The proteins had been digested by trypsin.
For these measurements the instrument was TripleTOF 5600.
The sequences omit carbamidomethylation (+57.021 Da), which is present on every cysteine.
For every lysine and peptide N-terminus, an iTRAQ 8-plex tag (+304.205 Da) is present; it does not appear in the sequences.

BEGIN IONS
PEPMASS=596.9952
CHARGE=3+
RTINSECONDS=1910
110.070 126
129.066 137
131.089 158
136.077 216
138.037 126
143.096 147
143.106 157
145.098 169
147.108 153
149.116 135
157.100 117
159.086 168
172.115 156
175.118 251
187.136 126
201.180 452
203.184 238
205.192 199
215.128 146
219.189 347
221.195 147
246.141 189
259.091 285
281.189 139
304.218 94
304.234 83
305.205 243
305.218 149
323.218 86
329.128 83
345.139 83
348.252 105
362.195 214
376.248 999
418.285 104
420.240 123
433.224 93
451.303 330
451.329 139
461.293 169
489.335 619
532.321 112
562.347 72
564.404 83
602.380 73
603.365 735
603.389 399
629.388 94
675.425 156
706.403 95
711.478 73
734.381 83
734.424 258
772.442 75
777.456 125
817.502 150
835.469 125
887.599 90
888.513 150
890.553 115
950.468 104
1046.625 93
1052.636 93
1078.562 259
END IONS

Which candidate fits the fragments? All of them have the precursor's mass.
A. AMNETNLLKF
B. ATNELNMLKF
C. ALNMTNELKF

C
A count of matched b and y ions gives 3 for A, 3 for B and 7 for C.

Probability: 0.99
Fragment ions:
711.478  y(3)
376.248  b(1)
489.335  b(2)
603.365  b(3)
734.424  b(4)
835.469  b(5)
1078.562  b(7)
348.252  a(1)
345.139  internal TNE